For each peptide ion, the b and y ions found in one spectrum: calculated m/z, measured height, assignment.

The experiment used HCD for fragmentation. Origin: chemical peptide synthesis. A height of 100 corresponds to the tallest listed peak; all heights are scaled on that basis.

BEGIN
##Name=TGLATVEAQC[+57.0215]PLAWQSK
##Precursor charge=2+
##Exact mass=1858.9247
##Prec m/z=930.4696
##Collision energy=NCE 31
M/Z  abundance  assignment
147.113  3  y1
159.076  6  b2
234.145  18  y2
272.160  40  b3
343.198  17  b4
362.203  21  y3
444.245  13  b5
543.314  7  b6
548.283  43  y4
594.795  10  y10 2+
619.320  33  y5
672.356  2  b7
743.393  3  b8
829.457  62  y7
871.452  3  b9
989.487  34  y8
1031.483  3  b10
1117.546  15  y9
1188.583  100  y10
1317.626  40  y11
1416.694  9  y12
1517.742  10  y13
1588.779  2  y14
END

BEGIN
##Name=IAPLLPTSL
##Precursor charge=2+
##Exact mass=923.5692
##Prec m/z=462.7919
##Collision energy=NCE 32
M/Z  abundance  assignment
132.102  94  y1
185.128  40  b2
219.134  100  y2
282.181  45  b3
395.265  44  b4
417.234  91  y4
530.318  14  y5
END

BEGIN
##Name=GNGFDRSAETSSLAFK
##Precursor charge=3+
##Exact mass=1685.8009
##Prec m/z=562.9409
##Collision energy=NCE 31
M/Z  abundance  assignment
147.113  44  y1
172.072  30  b2
229.093  9  b3
294.181  42  y2
326.687  2  y6 2+
365.218  31  y3
377.211  3  y7 2+
467.704  1  b9 2+
478.302  15  y4
565.334  33  y5
598.817  14  y11 2+
652.366  45  y6
656.331  48  y12 2+
729.865  27  y13 2+
734.322  1  b7
753.414  41  y7
758.376  100  y14 2+
805.359  5  b8
882.457  15  y8
934.401  6  b9
953.494  2  y9
1040.526  1  y10
END

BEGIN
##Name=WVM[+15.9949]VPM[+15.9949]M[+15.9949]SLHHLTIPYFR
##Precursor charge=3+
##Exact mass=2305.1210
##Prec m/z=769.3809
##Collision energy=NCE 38
M/Z  abundance  assignment
175.119  42  y1
243.129  25  y3 2+
286.155  42  b2
322.187  11  y2
433.190  50  b3
523.793  13  y8 2+
582.303  100  y4
592.322  10  y9 2+
695.388  23  y5
796.435  67  y6
887.942  14  y14 2+
909.519  60  y7
1046.578  73  y8
1183.637  46  y9
1296.721  4  y10
1383.753  4  y11
END

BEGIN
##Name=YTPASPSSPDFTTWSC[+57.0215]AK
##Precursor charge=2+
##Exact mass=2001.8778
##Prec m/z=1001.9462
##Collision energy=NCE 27
M/Z  abundance  assignment
147.113  1  y1
218.150  1  y2
265.118  5  b2
362.171  1  b3
378.181  2  y3
433.208  3  b4
465.213  6  y4
520.240  9  b5
606.771  1  y10 2+
650.287  1  y11 2+
651.292  3  y5
742.330  16  y13 2+
752.340  3  y6
785.846  13  y14 2+
791.357  2  b8
853.387  3  y7
869.891  100  y16 2+
920.415  4  y17 2+
1000.456  4  y8
1115.483  1  y9
1212.535  19  y10
1299.567  4  y11
1386.599  3  y12
1483.652  33  y13
1570.684  7  y14
1641.721  1  y15
1738.774  1  y16
END

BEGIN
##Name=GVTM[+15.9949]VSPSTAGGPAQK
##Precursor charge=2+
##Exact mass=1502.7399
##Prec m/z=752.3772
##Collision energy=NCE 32
M/Z  abundance  assignment
147.113  3  y1
157.097  6  b2
258.145  14  b3
275.171  4  y2
346.208  1  y3
405.180  18  b4
443.261  15  y4
457.241  3  y10 2+
500.283  10  y5
500.757  1  y11 2+
504.249  11  b5
557.304  22  y6
591.281  7  b6
623.808  1  y13 2+
628.341  11  y7
674.332  2  y14 2+
688.333  1  b7
729.389  9  y8
816.421  8  y9
913.474  100  y10
947.450  1  b10
1000.506  90  y11
1099.574  30  y12
1246.610  3  y13
1347.657  1  y14
END

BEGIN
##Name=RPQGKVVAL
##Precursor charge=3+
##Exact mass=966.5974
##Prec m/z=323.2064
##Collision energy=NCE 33
M/Z  abundance  assignment
132.102  100  y1
191.614  3  b3 2+
203.139  10  y2
254.161  58  b2
284.172  4  b5 2+
333.706  28  b6 2+
382.220  5  b3
383.240  11  b7 2+
439.241  35  b4
567.336  66  b5
666.405  28  b6
END

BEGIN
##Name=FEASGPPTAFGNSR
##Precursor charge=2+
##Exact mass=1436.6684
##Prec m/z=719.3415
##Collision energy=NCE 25
M/Z  abundance  assignment
175.119  2  y1
262.151  3  y2
277.118  53  b2
348.155  27  b3
376.194  2  y3
376.688  1  y7 2+
425.214  2  y8 2+
433.215  17  y4
435.187  11  b4
473.741  100  y9 2+
492.209  10  b5
502.251  18  y10 2+
545.767  8  y11 2+
580.284  18  y5
581.286  38  y12 2+
589.262  2  b6
645.807  4  y13 2+
651.321  11  y6
686.314  1  b7
752.369  5  y7
787.362  2  b8
849.421  24  y8
858.399  3  b9
946.474  64  y9
1003.496  48  y10
1005.468  3  b10
1062.489  1  b11
1090.528  36  y11
1161.565  31  y12
1176.532  1  b12
1263.564  1  b13
1290.607  1  y13
END

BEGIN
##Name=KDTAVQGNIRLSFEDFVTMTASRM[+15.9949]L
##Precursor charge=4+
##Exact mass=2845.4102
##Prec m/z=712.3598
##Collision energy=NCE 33
M/Z  abundance  assignment
132.102  7  y1
173.092  5  b3 2+
244.129  16  b2
279.137  4  y2
297.157  2  y5 2+
322.174  3  b6 2+
345.177  5  b3
347.681  2  y6 2+
416.214  10  b4
435.238  4  y3
515.282  13  b5
522.270  22  y4
542.299  4  b10 2+
593.308  34  y5
598.841  1  b11 2+
642.357  7  b12 2+
643.341  5  b6
674.681  4  b18 3+
694.355  51  y6
700.362  2  b7
715.891  9  b13 2+
780.412  10  b14 2+
814.405  3  b8
825.396  15  y7
837.926  100  b15 2+
911.460  37  b16 2+
926.443  23  y8
960.994  8  b17 2+
1011.518  4  b18 2+
1025.512  2  y9
END

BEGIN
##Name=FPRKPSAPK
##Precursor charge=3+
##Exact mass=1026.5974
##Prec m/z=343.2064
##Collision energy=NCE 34
M/Z  abundance  assignment
147.113  30  y1
244.166  100  y2
245.128  1  b2
250.147  7  y5 2+
313.692  4  b5 2+
315.203  10  y3
392.245  7  y7 2+
392.727  8  b7 2+
401.230  6  b3
402.235  14  y4
440.772  73  y8 2+
499.287  10  y5
529.325  17  b4
626.377  1  b5
627.382  5  y6
783.484  1  y7
784.446  8  b7
END

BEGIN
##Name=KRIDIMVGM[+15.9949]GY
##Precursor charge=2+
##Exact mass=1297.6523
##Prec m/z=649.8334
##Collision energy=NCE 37
M/Z  abundance  assignment
182.081  79  y1
239.103  47  y2
285.203  14  b2
386.138  20  y3
398.287  5  b3
443.159  5  y4
513.314  95  b4
626.398  45  b5
757.439  100  b6
856.507  48  b7
913.529  67  b8
1060.564  5  b9
END

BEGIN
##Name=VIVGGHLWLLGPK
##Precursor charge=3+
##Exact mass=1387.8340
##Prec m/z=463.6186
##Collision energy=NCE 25
M/Z  abundance  assignment
147.113  1  y1
213.160  13  b2
244.166  1  y2
301.187  4  y3
414.271  2  y4
482.292  3  y8 2+
510.803  4  y9 2+
527.355  1  y5
539.314  22  y10 2+
588.848  100  y11 2+
645.390  14  y12 2+
713.434  5  y6
826.519  5  y7
1077.620  2  y10
END

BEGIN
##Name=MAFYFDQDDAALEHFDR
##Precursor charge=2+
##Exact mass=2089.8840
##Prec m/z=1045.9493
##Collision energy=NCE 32
M/Z  abundance  assignment
175.119  63  y1
203.085  76  b2
290.146  10  y2
350.153  100  b3
437.214  36  y3
574.273  63  y4
703.316  42  y5
816.400  40  y6
871.376  13  y14 2+
887.437  37  y7
958.474  69  y8
1073.501  44  y9
1188.528  39  y10
1316.587  43  y11
1431.614  73  y12
1578.682  65  y13
1741.745  15  y14
END

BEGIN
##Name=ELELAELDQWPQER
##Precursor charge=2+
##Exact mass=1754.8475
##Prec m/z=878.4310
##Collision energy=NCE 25
M/Z  abundance  assignment
175.119  6  y1
243.134  13  b2
304.162  4  y2
372.177  27  b3
432.220  4  y3
485.261  10  b4
529.273  100  y4
536.265  1  y8 2+
556.298  16  b5
600.786  1  y9 2+
636.304  2  y10 2+
685.340  17  b6
692.846  4  y11 2+
715.352  34  y5
757.368  3  y12 2+
798.424  10  b7
813.910  1  y13 2+
843.411  16  y6
913.451  5  b8
958.438  41  y7
1041.510  8  b9
1071.522  31  y8
1200.564  35  y9
1227.589  14  b10
1271.601  31  y10
1324.642  1  b11
1384.686  11  y11
1513.728  4  y12
1581.743  1  b13
END